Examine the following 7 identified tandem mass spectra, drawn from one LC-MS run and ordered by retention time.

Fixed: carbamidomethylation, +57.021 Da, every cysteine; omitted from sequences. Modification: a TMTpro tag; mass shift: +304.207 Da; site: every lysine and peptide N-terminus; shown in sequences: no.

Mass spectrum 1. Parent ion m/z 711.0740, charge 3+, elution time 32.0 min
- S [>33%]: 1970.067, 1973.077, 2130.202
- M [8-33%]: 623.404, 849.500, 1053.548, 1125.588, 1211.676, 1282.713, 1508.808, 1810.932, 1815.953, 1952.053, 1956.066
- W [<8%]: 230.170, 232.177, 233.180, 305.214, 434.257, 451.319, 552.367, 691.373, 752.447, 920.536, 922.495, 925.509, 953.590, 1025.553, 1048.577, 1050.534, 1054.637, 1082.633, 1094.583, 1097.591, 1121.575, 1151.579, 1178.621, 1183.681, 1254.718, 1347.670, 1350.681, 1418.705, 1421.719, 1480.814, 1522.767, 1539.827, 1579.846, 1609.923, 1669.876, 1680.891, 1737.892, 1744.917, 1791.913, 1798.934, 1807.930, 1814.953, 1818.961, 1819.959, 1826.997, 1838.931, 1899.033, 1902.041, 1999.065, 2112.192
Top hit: ESKEEAPEATK
Est. probability: 0.99
Calculated monoisotopic mass: 2130.1990 Da; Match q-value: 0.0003; Protein's organism: Rattus norvegicus
Ions assigned:
ion	m/z
cleaved tag	305.214
b(1)	434.257
y(1)	451.319
y(2)	552.367
y(3)	623.404
y(4)	752.447
y(5)	849.500
y(6)	920.536
b(3)	953.590
a(4)	1054.637
b(4)	1082.633
y(8)	1178.621
a(5)	1183.681
b(5)	1211.676
a(6)	1254.718
b(6)	1282.713
a(8)	1480.814
b(8)	1508.808
b(9)	1579.846
b(10)	1680.891

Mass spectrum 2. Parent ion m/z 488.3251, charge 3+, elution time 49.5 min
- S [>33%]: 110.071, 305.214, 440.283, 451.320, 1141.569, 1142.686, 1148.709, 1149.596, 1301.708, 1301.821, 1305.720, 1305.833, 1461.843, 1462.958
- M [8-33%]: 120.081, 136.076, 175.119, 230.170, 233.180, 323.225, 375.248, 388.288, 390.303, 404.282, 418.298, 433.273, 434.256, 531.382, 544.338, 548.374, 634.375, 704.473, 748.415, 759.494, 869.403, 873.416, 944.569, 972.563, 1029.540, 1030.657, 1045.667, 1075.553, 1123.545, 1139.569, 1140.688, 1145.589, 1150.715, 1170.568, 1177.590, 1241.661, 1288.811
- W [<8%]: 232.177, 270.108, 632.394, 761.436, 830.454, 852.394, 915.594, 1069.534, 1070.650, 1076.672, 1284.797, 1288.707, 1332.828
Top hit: ILLDRPK
Est. probability: 0.90
Calculated monoisotopic mass: 1461.9528 Da; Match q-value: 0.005; Protein's organism: Rattus norvegicus
Ions assigned:
ion	m/z
cleaved tag	305.214
a(1)	390.303
b(1)	418.298
y(1)	451.320
b(2)	531.382
y(2)	548.374
y(3)	704.473
b(4)	759.494
b(5)	915.594
y(6)	1045.667
parent	1462.958

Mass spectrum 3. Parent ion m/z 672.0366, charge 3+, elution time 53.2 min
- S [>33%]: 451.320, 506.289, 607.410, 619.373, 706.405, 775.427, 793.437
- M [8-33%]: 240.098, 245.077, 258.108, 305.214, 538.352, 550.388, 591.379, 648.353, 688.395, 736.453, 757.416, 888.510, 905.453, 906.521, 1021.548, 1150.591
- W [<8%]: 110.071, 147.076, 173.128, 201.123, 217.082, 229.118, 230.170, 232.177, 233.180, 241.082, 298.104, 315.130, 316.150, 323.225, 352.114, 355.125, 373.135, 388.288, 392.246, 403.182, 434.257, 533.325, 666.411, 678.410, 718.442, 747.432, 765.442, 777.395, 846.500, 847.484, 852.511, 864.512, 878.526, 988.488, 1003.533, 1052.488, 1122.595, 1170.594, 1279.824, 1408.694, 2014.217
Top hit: SNLSSLDEQEGVK
Est. probability: 0.99
Calculated monoisotopic mass: 2013.0875 Da; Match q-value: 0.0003; Protein's organism: Rattus norvegicus
Ions assigned:
ion	m/z
internal-LS-CO	173.128
internal-LS	201.123
internal-DE-CO	217.082
internal-LD	229.118
internal-EQ-H2O	240.098
internal-DE	245.077
internal-EQ	258.108
cleaved tag	305.214
internal-QEG	315.130
internal-SLD	316.150
internal-DEQ-H2O	355.125
internal-DEQ	373.135
b(1)	392.246
internal-SSLD	403.182
y(1)	451.320
b(2)	506.289
y(2)	550.388
a(3)	591.379
y(3)	607.410
b(3)	619.373
a(4)	678.410
b(4)-H2O	688.395
b(4)	706.405
y(4)-H2O	718.442
y(4)	736.453
a(5)	765.442
b(5)-H2O	775.427
b(5)	793.437
y(5)-H2O	846.500
y(5)-NH3	847.484
y(5)	864.512
a(6)	878.526
b(6)-H2O	888.510
b(6)	906.521
b(7)-H2O	1003.533
b(7)	1021.548
a(8)	1122.595
b(8)	1150.591
Probably co-isolated: EVDEQM[Oxidation]LSVQSK (3+, m/z 673.03): b(2) 533.325, y(2) 538.352, b(3) 648.353, y(3) 666.411, b(4) 777.395, y(5) 852.511, b(5) 905.453, b(6) 1052.488

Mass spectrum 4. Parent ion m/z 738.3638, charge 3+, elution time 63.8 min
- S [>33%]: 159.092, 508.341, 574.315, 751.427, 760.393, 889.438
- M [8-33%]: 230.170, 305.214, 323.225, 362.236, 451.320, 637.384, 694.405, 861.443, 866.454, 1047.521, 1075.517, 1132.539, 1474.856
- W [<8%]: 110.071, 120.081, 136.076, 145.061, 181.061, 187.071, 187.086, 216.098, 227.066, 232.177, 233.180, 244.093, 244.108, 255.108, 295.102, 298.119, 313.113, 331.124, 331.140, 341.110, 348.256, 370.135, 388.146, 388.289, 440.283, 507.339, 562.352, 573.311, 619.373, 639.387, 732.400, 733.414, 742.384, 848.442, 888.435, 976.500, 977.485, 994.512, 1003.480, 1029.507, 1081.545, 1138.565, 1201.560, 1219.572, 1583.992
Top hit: GPDWEWGSQDGGEGK
Est. probability: 0.99
Calculated monoisotopic mass: 2212.0682 Da; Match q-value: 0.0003; Protein's organism: Rattus norvegicus
Ions assigned:
ion	m/z
internal-GS	145.061
imm. W	159.092
internal-GE	187.071
internal-SQ	216.098
internal-QD	244.093
internal-WG	244.108
cleaved tag	305.214
internal-SQD-H2O	313.113
internal-SQD	331.124
internal-WGS	331.140
b(1)	362.236
internal-GSQD	388.146
y(1)	451.320
y(2)	508.341
b(3)	574.315
y(3)-H2O	619.373
y(3)	637.384
y(4)	694.405
a(4)	732.400
y(5)-H2O	733.414
b(4)-H2O	742.384
y(5)	751.427
b(4)	760.393
y(6)-H2O	848.442
a(5)	861.443
y(6)	866.454
b(5)	889.438
y(7)-H2O	976.500
y(7)-NH3	977.485
y(7)	994.512
a(6)	1047.521
b(6)	1075.517
y(8)	1081.545
b(7)	1132.539
y(9)	1138.565
b(8)-H2O	1201.560
b(8)	1219.572

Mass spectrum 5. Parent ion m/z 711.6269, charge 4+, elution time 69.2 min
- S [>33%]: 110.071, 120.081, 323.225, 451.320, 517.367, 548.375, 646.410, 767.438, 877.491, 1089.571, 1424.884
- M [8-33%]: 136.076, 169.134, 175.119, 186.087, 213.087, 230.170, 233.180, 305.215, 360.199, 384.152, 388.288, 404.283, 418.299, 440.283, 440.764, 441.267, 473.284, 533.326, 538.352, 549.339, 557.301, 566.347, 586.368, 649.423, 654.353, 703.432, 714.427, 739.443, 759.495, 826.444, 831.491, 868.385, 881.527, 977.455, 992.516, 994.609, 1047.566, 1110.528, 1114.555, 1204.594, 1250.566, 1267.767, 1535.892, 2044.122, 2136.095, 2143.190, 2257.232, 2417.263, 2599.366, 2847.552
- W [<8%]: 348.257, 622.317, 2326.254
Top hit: HDPLLIPGNDQIDNMDSNVK
Est. probability: 0.90
Calculated monoisotopic mass: 2842.4780 Da; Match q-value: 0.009; Protein's organism: Rattus norvegicus
Ions assigned:
ion	m/z
imm. H	110.071
cleaved tag	305.215
b(5) 2+	440.764
b(5) 2+ M+1	441.267
y(1)	451.320
b(2)	557.301
b(3)	654.353
a(4)	739.443
b(4)	767.438

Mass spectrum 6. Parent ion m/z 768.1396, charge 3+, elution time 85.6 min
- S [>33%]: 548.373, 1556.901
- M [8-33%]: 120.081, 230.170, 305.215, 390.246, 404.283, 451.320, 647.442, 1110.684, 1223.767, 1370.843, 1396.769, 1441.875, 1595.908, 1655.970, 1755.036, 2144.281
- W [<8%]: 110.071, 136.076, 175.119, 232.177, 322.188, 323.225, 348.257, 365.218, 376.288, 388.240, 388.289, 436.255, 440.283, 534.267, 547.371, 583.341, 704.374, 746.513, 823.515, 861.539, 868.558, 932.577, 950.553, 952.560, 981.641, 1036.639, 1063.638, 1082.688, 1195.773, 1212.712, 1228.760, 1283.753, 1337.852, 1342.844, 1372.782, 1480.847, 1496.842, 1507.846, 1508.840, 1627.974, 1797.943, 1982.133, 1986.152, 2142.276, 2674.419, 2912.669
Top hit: MKIELFADVVPK
Est. probability: 0.99
Calculated monoisotopic mass: 2301.3952 Da; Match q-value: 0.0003; Protein's organism: Rattus norvegicus
Ions assigned:
ion	m/z
imm. F	120.081
cleaved tag	305.215
b(1)	436.255
y(1)	451.320
y(2)	548.373
y(3)	647.442
y(4)	746.513
y(5)	861.539
b(2)	868.558
y(6)	932.577
b(3)	981.641
a(4)	1082.688
b(4)	1110.684
a(5)	1195.773
b(5)	1223.767
a(6)	1342.844
b(6)	1370.843
b(7)	1441.875
b(8)	1556.901
a(9)	1627.974
b(9)	1655.970
b(10)	1755.036

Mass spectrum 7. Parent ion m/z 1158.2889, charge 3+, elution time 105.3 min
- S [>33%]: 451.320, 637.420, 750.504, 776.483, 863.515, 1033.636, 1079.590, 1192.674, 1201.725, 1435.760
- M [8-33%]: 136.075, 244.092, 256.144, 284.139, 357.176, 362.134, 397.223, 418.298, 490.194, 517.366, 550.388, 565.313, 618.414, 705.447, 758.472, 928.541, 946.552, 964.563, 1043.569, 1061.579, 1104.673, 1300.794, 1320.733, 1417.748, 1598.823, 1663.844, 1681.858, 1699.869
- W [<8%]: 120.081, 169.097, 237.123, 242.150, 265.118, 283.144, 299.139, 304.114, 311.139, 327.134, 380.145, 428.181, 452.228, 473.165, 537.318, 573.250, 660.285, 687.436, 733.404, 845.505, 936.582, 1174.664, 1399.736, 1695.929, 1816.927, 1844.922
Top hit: IVTSASTDLQDYTYYFVPAPWLSVK
Est. probability: 0.99
Calculated monoisotopic mass: 3471.8463 Da; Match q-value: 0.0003; Protein's organism: Rattus norvegicus
Ions assigned:
ion	m/z
imm. F	120.081
imm. Y	136.075
internal-PA	169.097
internal-YT-CO	237.123
internal-LQ	242.150
internal-QD	244.092
internal-PW-CO	256.144
internal-YT	265.118
internal-YF-CO	283.144
internal-PW	284.139
internal-YY-CO	299.139
internal-STD	304.114
internal-YF	311.139
internal-YY	327.134
internal-DLQ	357.176
internal-DYT-H2O	362.134
internal-DYT	380.145
internal-PWL	397.223
b(1)	418.298
internal-YTY	428.181
y(1)	451.320
internal-PAPW	452.228
b(2)	517.366
y(2)	550.388
internal-PAPWL	565.313
b(3)	618.414
y(3)	637.420
b(4)-H2O	687.436
b(4)	705.447
y(4)	750.504
b(5)-H2O	758.472
b(5)	776.483
b(6)-H2O	845.505
b(6)	863.515
y(5)	936.582
b(7)-H2O	946.552
b(7)	964.563
y(6)	1033.636
b(8)-H2O	1061.579
b(8)	1079.590
y(7)	1104.673
b(9)-H2O	1174.664
b(9)	1192.674
y(8)	1201.725
y(9)	1300.794
b(10)	1320.733
b(11)-H2O	1417.748
b(11)	1435.760
b(12)	1598.823
b(13)-H2O	1681.858
b(13)	1699.869
b(14)-H2O	1844.922

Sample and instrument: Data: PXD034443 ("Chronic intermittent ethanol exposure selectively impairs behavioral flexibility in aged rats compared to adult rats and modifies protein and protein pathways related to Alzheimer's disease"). The biological source of the sample is Rattus norvegicus. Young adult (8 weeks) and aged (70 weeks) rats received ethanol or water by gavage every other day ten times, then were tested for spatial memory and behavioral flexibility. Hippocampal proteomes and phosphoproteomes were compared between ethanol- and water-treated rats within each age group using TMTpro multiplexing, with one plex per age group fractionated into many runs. Sample conditions: material: hippocampus; time: aged (70 weeks old at start); tmt mix: ethanol gavage and water gavage rats; fraction: 18. Proteins were digested with trypsin. The measurements were made on Q Exactive HF.